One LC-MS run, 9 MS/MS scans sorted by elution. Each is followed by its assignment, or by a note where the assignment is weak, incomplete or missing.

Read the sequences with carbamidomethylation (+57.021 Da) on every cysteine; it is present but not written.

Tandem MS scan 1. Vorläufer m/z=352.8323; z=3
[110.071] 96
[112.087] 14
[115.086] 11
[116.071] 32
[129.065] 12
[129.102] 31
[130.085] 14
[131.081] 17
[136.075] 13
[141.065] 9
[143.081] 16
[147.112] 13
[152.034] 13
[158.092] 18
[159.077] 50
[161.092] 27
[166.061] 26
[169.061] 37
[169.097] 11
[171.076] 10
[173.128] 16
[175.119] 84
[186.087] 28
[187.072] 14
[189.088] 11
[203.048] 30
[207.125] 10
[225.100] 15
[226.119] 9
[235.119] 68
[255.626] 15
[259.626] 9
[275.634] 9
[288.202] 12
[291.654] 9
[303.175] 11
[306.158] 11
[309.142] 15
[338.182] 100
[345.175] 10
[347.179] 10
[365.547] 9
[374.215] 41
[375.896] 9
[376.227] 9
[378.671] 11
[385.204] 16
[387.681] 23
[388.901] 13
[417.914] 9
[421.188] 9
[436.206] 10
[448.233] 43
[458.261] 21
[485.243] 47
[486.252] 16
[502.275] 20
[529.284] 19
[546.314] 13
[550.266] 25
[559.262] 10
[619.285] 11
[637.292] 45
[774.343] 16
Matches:
1) GQPHSPDYR, 99%
Annotated peaks:
* 110.071 = H immonium
* 112.087 = R-NH3 immonium
* 136.075 = Y immonium
* 158.092 = a2
* 169.061 = b2-NH3
* 175.119 = y1
* 186.087 = b2
* 275.634 = y4^2
* 338.182 = y2
* 378.671 = y6-H2O^2
* 387.681 = y6^2
* 436.206 = y7^2
* 550.266 = y4
* 619.285 = y5-H2O
* 637.292 = y5
* 774.343 = y6

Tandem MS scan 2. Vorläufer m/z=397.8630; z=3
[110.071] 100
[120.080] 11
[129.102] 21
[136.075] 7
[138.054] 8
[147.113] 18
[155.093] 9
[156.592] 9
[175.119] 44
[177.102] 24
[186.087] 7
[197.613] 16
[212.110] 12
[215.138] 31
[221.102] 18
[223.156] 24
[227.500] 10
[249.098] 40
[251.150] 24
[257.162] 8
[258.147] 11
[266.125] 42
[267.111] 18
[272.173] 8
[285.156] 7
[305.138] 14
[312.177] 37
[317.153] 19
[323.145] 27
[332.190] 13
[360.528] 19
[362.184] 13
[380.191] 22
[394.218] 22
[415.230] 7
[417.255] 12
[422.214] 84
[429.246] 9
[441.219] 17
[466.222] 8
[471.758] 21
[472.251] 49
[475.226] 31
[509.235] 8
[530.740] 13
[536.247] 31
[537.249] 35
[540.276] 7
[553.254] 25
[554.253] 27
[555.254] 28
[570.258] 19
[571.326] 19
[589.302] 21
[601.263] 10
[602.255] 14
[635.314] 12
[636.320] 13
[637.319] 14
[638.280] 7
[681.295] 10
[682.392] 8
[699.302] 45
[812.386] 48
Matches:
1) LEHLEEEHR, 99%
Annotated peaks:
* 110.071 = H immonium
* 156.592 = y2^2
* 175.119 = y1
* 212.110 = y3-H2O^2
* 215.138 = a2
* 312.177 = y2
* 317.153 = y7^3
* 362.184 = b3-H2O
* 380.191 = b3
* 441.219 = y3
* 466.222 = y7-H2O^2
* 475.226 = y7^2
* 509.235 = b8^2
* 530.740 = y8-H2O^2
* 570.258 = y4
* 681.295 = y5-H2O
* 699.302 = y5
* 812.386 = y6

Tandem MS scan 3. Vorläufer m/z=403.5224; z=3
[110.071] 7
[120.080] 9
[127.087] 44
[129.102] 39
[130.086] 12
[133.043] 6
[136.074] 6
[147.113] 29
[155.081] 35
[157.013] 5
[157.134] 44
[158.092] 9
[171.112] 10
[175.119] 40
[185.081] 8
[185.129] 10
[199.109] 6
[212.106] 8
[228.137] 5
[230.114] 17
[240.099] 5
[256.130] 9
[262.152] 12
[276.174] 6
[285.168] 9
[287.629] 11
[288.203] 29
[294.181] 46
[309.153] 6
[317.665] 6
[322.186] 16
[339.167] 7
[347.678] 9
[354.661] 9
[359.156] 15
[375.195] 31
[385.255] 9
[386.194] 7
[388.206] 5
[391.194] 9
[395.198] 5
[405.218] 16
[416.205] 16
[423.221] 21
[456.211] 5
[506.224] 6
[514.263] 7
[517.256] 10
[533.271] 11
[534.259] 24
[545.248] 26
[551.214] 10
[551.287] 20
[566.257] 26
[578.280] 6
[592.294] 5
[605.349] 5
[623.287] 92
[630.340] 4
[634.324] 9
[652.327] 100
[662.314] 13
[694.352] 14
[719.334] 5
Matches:
1) RQMELCESR, 90%
Annotated peaks:
* 133.043 = C(cam) immonium
* 158.092 = y1-NH3
* 175.119 = y1
* 262.152 = y2
* 285.168 = b2
* 388.206 = a3
* 391.194 = y3
* 416.205 = b3
* 517.256 = a4
* 545.248 = b4
* 551.214 = y4

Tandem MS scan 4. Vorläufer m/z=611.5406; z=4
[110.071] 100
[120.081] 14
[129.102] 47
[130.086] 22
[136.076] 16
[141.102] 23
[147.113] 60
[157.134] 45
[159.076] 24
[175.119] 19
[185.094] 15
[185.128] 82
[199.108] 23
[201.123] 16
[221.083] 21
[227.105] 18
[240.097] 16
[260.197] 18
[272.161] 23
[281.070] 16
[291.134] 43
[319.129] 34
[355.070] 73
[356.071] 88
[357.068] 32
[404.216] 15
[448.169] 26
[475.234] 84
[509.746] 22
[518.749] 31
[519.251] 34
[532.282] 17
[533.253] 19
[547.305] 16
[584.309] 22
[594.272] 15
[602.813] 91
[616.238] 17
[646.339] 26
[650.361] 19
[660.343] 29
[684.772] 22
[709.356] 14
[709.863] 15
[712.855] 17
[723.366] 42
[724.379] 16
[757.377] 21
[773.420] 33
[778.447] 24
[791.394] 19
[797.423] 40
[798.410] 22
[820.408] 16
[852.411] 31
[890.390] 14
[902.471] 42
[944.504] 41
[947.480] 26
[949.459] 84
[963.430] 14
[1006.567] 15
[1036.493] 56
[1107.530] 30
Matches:
1) EQHMEHQEAEHLGLQLEQEK, 90%
Annotated peaks:
* 110.071 = H immonium
* 129.102 = y1-H2O
* 130.086 = y1-NH3
* 147.113 = y1
* 240.097 = b2-H2O
* 404.216 = y3
* 533.253 = y4
* 616.238 = b10-H2O^2
* 646.339 = y5
* 684.772 = b11-H2O^2
* 757.377 = y6-NH3
* 890.390 = b15-H2O^2
* 944.504 = y8
Probable second peptide in the scan: IASPEGQDYLK (2+, m/z 610.81): b2 185.128, y2 260.197, b3 272.161, y6 723.366, y7 852.411, y8 949.459, y9 1036.493, y10 1107.530

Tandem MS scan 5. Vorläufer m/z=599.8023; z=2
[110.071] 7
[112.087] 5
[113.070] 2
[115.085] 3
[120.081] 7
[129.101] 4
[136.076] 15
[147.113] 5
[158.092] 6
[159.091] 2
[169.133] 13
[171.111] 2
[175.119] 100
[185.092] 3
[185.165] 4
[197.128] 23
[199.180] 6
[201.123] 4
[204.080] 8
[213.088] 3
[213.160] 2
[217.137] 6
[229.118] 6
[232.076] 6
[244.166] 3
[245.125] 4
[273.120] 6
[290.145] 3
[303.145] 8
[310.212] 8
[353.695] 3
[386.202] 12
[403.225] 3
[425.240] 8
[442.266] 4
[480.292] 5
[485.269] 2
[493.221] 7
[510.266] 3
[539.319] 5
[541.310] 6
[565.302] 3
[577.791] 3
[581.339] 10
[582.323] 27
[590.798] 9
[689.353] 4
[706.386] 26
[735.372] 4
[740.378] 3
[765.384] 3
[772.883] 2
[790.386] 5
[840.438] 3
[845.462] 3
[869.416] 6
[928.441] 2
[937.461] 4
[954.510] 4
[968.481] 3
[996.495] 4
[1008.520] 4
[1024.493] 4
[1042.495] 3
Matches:
1) (+42.01)-MYRPVTFSR, 95%
Annotated peaks:
* 112.087 = R-NH3 immonium
* 120.081 = F immonium
* 136.076 = Y immonium
* 158.092 = y1-NH3
* 169.133 = internal-PV-CO
* 175.119 = y1
* 197.128 = internal-PV
* 201.123 = internal-VT
* 245.125 = y2-NH3
* 353.695 = y6^2
* 493.221 = b3
* 510.266 = y4
* 590.798 = parent-H2O^2
* 689.353 = b5
* 706.386 = y6
* 790.386 = b6
* 845.462 = y7-NH3
* 937.461 = b7
* 996.495 = a8
* 1008.520 = y8-NH3
* 1024.493 = b8

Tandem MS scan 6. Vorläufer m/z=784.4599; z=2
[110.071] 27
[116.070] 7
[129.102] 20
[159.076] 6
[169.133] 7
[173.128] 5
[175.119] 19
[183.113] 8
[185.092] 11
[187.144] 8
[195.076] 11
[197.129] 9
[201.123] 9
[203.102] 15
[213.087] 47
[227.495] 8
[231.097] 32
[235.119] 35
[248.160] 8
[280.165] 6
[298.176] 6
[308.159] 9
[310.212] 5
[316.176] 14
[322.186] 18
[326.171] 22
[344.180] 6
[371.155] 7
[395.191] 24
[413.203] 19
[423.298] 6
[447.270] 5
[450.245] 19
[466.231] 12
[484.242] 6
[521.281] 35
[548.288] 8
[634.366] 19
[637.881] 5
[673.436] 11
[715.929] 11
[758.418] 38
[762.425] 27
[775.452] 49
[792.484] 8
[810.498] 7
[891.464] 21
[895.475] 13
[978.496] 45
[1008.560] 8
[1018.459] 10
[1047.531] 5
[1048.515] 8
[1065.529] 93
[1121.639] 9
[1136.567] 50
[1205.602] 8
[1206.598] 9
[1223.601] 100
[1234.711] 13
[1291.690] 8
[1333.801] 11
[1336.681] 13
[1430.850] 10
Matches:
1) HPVLLLHPLGGWTK, 99%
Annotated peaks:
* 110.071 = H immonium
* 129.102 = y1-H2O
* 235.119 = b2
* 248.160 = y2
* 310.212 = internal-PVL
* 316.176 = b3-H2O
* 423.298 = internal-PVLL
* 447.270 = b4
* 548.288 = y5
* 673.436 = b6
* 715.929 = y13^2
* 758.418 = y7
* 775.452 = parent-H2O^2
* 792.484 = b7-H2O
* 810.498 = b7
* 895.475 = y8
* 1008.560 = y9
* 1121.639 = y10
* 1333.801 = y12
* 1430.850 = y13
Probable second peptide in the scan: ETISASSEQLAQFR (2+, m/z 783.89): y1 175.119, b2 231.097, y2 322.186, b3 344.180, y3 450.245, y4 521.281, y5 634.366, y6 762.425, y7 891.464, y8 978.496, y9 1065.529, y10 1136.567, y11 1223.601, y12 1336.681

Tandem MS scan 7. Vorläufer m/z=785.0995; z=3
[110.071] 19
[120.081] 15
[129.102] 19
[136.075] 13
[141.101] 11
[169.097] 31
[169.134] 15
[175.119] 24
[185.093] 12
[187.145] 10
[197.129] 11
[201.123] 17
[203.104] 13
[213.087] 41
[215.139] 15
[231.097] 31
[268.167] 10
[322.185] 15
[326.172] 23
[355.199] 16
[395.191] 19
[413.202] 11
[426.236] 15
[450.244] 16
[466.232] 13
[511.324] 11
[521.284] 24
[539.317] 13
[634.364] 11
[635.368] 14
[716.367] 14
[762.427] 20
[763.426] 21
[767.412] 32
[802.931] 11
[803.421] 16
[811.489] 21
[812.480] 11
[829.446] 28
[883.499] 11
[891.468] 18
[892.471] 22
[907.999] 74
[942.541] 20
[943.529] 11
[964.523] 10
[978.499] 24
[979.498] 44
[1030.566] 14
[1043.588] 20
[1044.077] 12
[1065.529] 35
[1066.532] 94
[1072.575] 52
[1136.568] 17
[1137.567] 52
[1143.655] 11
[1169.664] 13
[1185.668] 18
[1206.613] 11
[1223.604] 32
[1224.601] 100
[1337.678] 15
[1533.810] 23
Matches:
1) APVSALPLAPNHLGGGAVVLGAESR, 90%
Annotated peaks:
* 110.071 = H immonium
* 141.101 = a2
* 169.097 = b2
* 175.119 = y1
* 268.167 = b3
* 355.199 = b4
* 426.236 = b5
* 511.324 = a6
* 539.317 = b6
* 762.427 = b17^2
* 767.412 = y16^2
* 802.931 = y17^2
* 883.499 = y9-H2O
* 907.999 = y19^2
* 1043.588 = y22^2
* 1072.575 = y12
* 1185.668 = y13
* 1533.810 = y16
Probable second peptide in the scan: ETISASSEQLAQFR (2+, m/z 783.89): b2 231.097, y2 322.185, y3 450.244, y4 521.284, y5 634.364, y7 891.468, y8 978.499, y9 1065.529, y10 1136.568, y11 1223.604

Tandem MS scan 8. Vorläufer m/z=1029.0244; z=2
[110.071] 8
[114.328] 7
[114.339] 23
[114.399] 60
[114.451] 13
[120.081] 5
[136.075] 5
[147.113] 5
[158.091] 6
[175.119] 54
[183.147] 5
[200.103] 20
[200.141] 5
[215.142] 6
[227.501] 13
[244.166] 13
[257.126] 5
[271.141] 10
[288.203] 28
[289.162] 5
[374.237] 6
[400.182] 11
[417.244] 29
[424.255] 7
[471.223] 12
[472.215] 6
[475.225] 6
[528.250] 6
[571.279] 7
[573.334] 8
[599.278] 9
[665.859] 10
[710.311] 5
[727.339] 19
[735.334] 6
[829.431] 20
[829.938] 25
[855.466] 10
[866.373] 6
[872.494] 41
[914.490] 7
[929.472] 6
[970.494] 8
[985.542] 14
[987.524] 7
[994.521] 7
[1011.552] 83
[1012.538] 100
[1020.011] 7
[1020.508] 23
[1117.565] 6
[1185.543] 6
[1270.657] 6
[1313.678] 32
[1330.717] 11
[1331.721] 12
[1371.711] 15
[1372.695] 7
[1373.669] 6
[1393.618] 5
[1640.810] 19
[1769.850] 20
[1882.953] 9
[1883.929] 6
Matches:
1) AQAEAQQPVFDALRDELR, 99%
Annotated peaks:
* 120.081 = F immonium
* 158.091 = y1-NH3
* 175.119 = y1
* 200.103 = b2
* 257.126 = internal-QQ
* 271.141 = b3
* 288.203 = y2
* 400.182 = b4
* 417.244 = y3
* 471.223 = b5
* 571.279 = a6
* 599.278 = b6
* 665.859 = y11^2
* 710.311 = b7-NH3
* 727.339 = b7
* 829.431 = y14^2
* 829.938 = y14^2 isotope
* 855.466 = y7-NH3
* 872.494 = y7
* 929.472 = y16^2
* 970.494 = y8-NH3
* 987.524 = y8
* 1020.011 = parent-H2O^2
* 1020.508 = parent-NH3^2
* 1117.565 = y9-NH3
* 1185.543 = b11
* 1313.678 = y11-NH3
* 1330.717 = y11
* 1331.721 = y11 isotope
* 1640.810 = b15
* 1769.850 = b16
* 1882.953 = b17

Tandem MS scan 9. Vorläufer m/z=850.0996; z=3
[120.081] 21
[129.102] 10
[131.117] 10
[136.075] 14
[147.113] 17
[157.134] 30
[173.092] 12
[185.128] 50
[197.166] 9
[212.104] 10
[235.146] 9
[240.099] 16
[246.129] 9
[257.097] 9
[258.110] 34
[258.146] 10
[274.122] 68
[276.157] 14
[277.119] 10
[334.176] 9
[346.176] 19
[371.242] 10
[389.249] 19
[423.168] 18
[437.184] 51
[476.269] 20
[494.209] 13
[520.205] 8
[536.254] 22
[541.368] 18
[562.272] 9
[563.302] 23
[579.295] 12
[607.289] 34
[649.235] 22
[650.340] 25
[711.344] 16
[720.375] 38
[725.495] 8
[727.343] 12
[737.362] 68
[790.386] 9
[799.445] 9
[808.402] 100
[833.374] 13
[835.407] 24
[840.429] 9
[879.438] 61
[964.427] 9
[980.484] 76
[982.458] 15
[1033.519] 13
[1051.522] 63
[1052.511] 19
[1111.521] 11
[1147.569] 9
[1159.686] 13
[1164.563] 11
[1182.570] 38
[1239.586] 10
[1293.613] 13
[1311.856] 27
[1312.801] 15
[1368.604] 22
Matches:
1) LAASEAATAITHQAMQILGGM(+15.99)GYVK, 50%
2) LAASEAATAITHQAM(+15.99)QILGGMGYVK, 10%
Too few site-determining ions to place the modification firmly.
Annotated peaks, assuming the first:
* 129.102 = y1-H2O
* 136.075 = Y immonium
* 147.113 = y1
* 157.134 = a2
* 185.128 = b2
* 727.343 = y7
* 840.429 = y8
Probable second peptide in the scan: LCYVALDFEQEMATAASSSSLEK (3+, m/z 850.74): b2 274.122, y2 276.157, b3 437.184, y4 476.269, b4 536.254, y5 563.302, b5 607.289, b6 720.375, y7 737.362, y8 808.402, y9 879.438, y10 980.484, y11 1051.522, y12 1182.570, b11 1368.604

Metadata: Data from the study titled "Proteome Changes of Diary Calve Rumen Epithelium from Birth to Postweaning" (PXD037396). In terms of species, the sample is from Bos taurus. Experimental condition: strain: Holstein; material: rumen epithelium. enzyme=trypsin. Mass spectrometer Q Exactive HF, fragmentation HCD.